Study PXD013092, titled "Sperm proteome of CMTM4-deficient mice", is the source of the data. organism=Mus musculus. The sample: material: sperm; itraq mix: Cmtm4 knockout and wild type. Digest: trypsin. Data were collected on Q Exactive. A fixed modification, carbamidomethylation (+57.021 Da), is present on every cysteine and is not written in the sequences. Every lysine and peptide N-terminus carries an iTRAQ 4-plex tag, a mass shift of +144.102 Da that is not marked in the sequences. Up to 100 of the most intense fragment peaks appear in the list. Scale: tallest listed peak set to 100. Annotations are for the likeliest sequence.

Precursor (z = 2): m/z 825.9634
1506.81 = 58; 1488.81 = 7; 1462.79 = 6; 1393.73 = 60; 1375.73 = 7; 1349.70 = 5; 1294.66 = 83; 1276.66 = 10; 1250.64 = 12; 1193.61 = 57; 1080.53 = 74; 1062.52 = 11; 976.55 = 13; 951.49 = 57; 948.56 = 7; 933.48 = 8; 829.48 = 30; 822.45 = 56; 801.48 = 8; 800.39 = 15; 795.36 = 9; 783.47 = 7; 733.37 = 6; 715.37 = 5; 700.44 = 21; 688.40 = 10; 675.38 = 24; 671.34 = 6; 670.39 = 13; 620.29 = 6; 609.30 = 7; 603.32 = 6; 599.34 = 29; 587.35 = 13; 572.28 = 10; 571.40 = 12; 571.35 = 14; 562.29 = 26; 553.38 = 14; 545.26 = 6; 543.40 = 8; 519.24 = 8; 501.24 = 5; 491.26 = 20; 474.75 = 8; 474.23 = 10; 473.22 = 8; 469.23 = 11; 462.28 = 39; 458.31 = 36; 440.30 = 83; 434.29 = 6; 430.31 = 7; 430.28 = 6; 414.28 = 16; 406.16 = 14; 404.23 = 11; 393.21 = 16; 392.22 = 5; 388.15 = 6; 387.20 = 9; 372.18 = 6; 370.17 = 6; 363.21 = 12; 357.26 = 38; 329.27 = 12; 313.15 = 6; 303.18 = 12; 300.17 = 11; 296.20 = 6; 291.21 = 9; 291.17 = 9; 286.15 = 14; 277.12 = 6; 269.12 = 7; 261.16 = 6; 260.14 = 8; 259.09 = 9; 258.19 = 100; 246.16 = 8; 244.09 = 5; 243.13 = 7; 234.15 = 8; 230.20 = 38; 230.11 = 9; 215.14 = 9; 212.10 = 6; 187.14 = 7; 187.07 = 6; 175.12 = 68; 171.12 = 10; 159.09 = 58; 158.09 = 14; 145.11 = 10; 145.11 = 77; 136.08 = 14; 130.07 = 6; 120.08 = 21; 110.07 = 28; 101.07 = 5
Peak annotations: y1+ at 175.12 | y2+ at 303.18 | y3+ at 404.23 | y4+ at 491.26 | y5+ at 562.29 | y6+ at 675.38 | y7+ at 822.45 | y8+ at 951.49 | y9+ at 1080.53 | y10+ at 1193.61 | y11+ at 1294.66 | y12+ at 1393.73 | b1+ at 258.19 | b2+ at 357.26 | b3+ at 458.31 | b4+ at 571.40 | b5+ at 700.44 | b6+ at 829.48 | b7+ at 976.55 | y1-NH3+ at 158.09 | y2-NH3+ at 286.15 | y3-NH3+ at 387.20 | y4-NH3+ at 474.23 | y5-NH3+ at 545.26 | y8-H2O+ at 933.48 | y9-H2O+ at 1062.52 | y11-H2O+ at 1276.66 | y12-H2O+ at 1375.73 | b3-H2O+ at 440.30 | b4-H2O+ at 553.38 | a1+ at 230.20 | a2+ at 329.27 | a3+ at 430.31 | a4+ at 543.40 | a6+ at 801.48 | internal TL-CO at 187.14 | internal TQ-H2O at 212.10 | internal TL at 215.14 | internal TQ at 230.11 | internal LE at 243.13 | internal EE at 259.09 | internal FL at 261.16 | internal EF at 277.12 | internal LEE at 372.18 | internal EEF-H2O at 388.15 | internal EEF at 406.16 | internal LEEF at 519.24 | imm(Q) at 101.07 | imm(F) at 120.08 | cleaved tag at 145.11
Proposed sequence: LVTLEEFLASTQR
ID confidence: 99%
Molecular formula: C71[13C]3H123N18[15N]O23; Calculated mass: 1649.9110 Da; Mass error: +0.7 ppm; Share of listed intensity explained: 68%; Bonds covered: 12 of 12; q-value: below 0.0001; From protein: Nucleobindin-1 (Nucb1, Q02819); Protein positions: 310-322; Order not fixed by the main ion series: none